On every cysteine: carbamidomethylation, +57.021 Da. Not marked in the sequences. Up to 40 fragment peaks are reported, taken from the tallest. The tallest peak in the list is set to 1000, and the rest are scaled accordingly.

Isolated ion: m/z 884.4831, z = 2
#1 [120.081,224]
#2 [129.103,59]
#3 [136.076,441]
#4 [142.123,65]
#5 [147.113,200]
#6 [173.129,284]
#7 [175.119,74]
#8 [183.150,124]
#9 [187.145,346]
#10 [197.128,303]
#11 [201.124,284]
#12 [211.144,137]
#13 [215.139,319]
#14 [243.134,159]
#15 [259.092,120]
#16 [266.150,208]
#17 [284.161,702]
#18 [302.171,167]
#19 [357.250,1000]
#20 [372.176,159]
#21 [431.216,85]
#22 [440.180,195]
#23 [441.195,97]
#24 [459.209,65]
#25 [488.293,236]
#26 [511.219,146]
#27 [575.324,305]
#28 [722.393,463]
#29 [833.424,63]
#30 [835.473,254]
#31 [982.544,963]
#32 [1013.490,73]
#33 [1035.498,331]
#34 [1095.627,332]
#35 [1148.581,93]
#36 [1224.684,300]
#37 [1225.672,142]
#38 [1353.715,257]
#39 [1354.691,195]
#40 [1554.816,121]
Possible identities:
#1 ITSLEEIFLFSMPIK, probability 99%
Modified residues: none
Elemental formula: C84H134N16O23S
Monoisotopic mass: 1766.9528 Da
Precursor mass error: -0.7 ppm
Share of listed intensity explained: 78%
Bonds covered: 12 of 14
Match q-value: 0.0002
Precursor neutral mass: 1766.952 Da
Order taken from the database: I1-T2, P13-I14
Peak labels:
mz,ion
120.08,immonium F
129.10,y1-H2O
147.11,y1
173.13,int. SL-CO
183.15,int. PI-CO
187.15,a2
197.13,b2-H2O
201.12,int. SL
211.14,int. PI
215.14,b2
243.13,int. LE
259.09,int. EE
284.16,b3-H2O
302.17,b3
357.25,y3
372.18,int. LEE
431.22,int. TSLE
459.21,int. SLEE
488.29,y4
575.32,y5
722.39,y6
835.47,y7
982.54,y8
1095.63,y9
1224.68,y10
1353.72,y11

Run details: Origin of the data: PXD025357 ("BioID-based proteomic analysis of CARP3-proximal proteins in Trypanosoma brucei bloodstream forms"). The material is from Trypanosoma brucei. Sample conditions: material: cells; time: bloodstream form. Protease for the digest: trypsin. The peptides were measured on Q Exactive. Processing: isotope clusters collapsed and converted to charge 1; other peaks left as measured.